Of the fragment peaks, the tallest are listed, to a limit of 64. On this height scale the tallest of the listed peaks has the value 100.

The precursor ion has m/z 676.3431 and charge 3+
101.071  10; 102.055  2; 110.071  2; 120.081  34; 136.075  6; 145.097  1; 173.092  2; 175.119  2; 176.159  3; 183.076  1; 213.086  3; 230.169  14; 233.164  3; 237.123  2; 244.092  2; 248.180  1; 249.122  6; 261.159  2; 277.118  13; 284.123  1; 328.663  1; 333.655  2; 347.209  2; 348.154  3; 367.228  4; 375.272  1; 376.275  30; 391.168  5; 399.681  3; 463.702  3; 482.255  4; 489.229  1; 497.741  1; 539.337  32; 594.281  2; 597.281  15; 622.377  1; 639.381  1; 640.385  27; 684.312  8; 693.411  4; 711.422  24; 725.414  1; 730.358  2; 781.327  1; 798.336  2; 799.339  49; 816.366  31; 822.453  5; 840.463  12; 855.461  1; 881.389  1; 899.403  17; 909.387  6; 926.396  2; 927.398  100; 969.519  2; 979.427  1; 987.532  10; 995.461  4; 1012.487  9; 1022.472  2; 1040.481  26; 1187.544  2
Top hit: [+229.1629]-HDN[+0.9840]SDQIFEATYK[+229.1629]
Confidence: almost certain
Calculated monoisotopic mass: 2026.0049 Da
Error: +1.3 ppm
Matched intensity: 87%
Bonds covered: 12 of 12
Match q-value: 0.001
Protein match: Arsenite methyltransferase (NEMVEDRAFT_v1g98842, A7RZM6)
Organism: Nematostella vectensis
Ions assigned:
m/z 101.071: immonium Q
m/z 102.055: immonium E
m/z 110.071: immonium H
m/z 120.081: immonium F
m/z 136.075: immonium Y
m/z 145.097: internal AT-CO
m/z 173.092: internal AT
m/z 230.169: cleaved tag
m/z 233.164: internal IF-CO
m/z 244.092: internal DQ
m/z 249.122: internal FE-CO
m/z 261.159: internal IF
m/z 277.118: internal FE
m/z 333.655: b4-H2O^2
m/z 347.209: y4-H2O^2
m/z 348.154: internal FEA
m/z 367.228: b1
m/z 376.275: y1
m/z 391.168: b5-H2O^2
m/z 482.255: b2
m/z 539.337: y2
m/z 594.281: b8^2
m/z 597.281: b3
m/z 622.377: y3-H2O
m/z 640.385: y3
m/z 684.312: b4
m/z 693.411: y4-H2O
m/z 711.422: y4
m/z 781.327: b5-H2O
m/z 799.339: b5
m/z 822.453: y5-H2O
m/z 840.463: y5
m/z 899.403: a6
m/z 909.387: b6-H2O
m/z 927.398: b6
m/z 969.519: y6-H2O
m/z 987.532: y6
m/z 1012.487: a7
m/z 1022.472: b7-H2O
m/z 1040.481: b7
m/z 1187.544: b8

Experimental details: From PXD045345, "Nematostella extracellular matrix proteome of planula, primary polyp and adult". The origin of the sample is Nematostella vectensis. The sample: material: decellularized mesoglea (extracellular matrix). For digestion, trypsin was used. MS used: Q Exactive.